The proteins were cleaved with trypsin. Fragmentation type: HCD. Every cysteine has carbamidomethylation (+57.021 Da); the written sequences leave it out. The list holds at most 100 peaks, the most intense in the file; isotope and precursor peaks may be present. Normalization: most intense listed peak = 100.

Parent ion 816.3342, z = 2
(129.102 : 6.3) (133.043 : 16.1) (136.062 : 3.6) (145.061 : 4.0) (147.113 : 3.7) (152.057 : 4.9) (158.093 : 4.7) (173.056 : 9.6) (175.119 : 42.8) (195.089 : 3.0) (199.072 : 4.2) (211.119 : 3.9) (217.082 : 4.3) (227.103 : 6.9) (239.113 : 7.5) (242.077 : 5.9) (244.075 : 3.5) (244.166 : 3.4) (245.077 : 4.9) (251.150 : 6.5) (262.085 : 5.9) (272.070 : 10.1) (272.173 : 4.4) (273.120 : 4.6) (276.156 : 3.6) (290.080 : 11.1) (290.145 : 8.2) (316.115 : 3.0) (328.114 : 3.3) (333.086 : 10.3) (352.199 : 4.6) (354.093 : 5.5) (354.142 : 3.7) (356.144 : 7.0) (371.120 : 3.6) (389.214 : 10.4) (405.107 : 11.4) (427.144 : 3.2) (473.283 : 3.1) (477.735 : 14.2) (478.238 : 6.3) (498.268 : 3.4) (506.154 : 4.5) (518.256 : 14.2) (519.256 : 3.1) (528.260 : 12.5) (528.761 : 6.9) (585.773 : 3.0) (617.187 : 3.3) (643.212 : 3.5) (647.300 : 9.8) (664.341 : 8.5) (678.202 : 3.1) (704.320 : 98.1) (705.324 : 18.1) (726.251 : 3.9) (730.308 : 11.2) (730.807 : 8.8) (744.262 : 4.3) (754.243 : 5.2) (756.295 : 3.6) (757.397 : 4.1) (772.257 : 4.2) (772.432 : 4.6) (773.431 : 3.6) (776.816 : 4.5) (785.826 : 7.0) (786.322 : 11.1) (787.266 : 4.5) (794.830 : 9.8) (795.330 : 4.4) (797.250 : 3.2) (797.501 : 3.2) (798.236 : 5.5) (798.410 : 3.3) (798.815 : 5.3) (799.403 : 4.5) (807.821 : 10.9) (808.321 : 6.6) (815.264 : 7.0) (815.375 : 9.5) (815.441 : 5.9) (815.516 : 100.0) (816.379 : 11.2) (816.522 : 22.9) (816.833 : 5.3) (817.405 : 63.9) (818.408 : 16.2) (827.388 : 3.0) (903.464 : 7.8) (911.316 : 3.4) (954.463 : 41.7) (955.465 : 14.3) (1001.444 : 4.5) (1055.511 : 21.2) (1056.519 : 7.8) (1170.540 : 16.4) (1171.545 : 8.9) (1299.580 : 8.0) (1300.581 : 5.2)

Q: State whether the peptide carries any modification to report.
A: Yes. Mods: carbamylation on the N-terminus.

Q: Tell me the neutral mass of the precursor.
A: Subtract 1.00728 from the m/z and multiply the result by 2: 1630.654 Da.

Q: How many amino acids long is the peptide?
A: It contains 13 residues.

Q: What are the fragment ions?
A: 175.119 y1 +R; 290.145 y2 +D; 389.214 y3 +V; 518.256 y4 +E; 647.300 y5 +E; 704.320 y6 +G; 954.463 y8 +HL; 477.735 y8++; 1055.511 y9 +T; 528.260 y9++; 1170.540 y10 +D; 585.773 y10++; 1299.580 y11 +E; 730.308 y12++ +C; 173.056 b1 +[Carbamyl]-E; 333.086 b2 +C; 678.202 b5 +EDT; 158.093 y1-NH3; 273.120 y2-NH3; 797.250 b6-H2O; 145.061 a1; 807.821 prec-NH3++; 199.072 int(DT-H2O); 211.119 int(TH-CO); 217.082 int(DT); 239.113 int(TH); 245.077 int(ED); 251.150 int(HL); 262.085 int(CE-CO); 272.070 int(CE-H2O); 290.080 int(CE); 316.115 int(GEE); 352.199 int(THL); 354.142 int(DTH); 405.107 int(CED); 506.154 int(CEDT); 133.043 imm. C(cam); 478.238 y8++ M+1; 519.256 y4 M+1; 528.761 y9++ M+1; 705.324 y6 M+1; 730.807 y12++ M+1; 808.321 prec-NH3++ M+1; 955.465 y8 M+1; 1056.519 y9 M+1; 1171.545 y10 M+1; 1300.581 y11 M+1

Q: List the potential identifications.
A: [Carbamyl]-ECEDTHLGEEVDR (0.99)

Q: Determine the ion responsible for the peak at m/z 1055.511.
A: The identity of the m/z 1055.511 peak is y9: the last 9 residues (THLGEEVDR), charge 1+.

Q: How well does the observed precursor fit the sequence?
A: The calculated m/z equals 816.3337; accordingly, the error equals +0.6 ppm.

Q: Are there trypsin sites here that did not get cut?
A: Count: 0.